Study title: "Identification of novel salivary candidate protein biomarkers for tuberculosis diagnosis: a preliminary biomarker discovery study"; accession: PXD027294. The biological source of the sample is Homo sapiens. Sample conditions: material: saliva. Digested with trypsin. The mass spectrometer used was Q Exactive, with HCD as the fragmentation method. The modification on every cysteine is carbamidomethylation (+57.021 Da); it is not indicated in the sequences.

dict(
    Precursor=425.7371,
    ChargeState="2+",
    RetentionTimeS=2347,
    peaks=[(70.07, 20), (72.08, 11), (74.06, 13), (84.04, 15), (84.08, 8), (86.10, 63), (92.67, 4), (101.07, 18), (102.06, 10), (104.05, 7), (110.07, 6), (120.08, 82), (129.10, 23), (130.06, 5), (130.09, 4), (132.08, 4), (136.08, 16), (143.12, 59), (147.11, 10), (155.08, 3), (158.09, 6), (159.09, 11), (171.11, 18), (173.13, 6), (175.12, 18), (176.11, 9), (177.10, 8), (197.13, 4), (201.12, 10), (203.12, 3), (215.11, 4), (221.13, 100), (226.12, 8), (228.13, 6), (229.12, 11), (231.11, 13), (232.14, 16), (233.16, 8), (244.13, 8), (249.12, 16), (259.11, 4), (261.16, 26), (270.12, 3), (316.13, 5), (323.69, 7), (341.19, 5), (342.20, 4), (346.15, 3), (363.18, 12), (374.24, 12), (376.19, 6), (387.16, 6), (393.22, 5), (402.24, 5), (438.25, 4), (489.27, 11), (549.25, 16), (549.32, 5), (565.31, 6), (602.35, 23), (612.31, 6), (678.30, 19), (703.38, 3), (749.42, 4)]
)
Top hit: TFLDINK
ID confidence: 99%
Modified residues: none
Chemical formula: C39H63N9O12
Share of listed intensity explained: 52%
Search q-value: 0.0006
Source protein: Transcobalamin-1 (TCN1, P20061)
Protein positions: 298-304
Measured neutral mass: 849.460 Da
Order not shown by the fragments: none
Marked peaks: 74.06 -> a1 | 84.08 -> K-NH3 immonium | 86.10 -> L/I immonium | 120.08 -> F immonium | 129.10 -> y1-H2O | 130.09 -> y1-NH3 | 147.11 -> y1 | 201.12 -> int. LD-CO | 221.13 -> a2 | 228.13 -> int. IN | 229.12 -> int. LD | 231.11 -> b2-H2O | 244.13 -> y2-NH3 | 249.12 -> b2 | 261.16 -> y2 | 342.20 -> int. LDI | 374.24 -> y3 | 376.19 -> int. FLD | 489.27 -> y4 | 602.35 -> y5 | 749.42 -> y6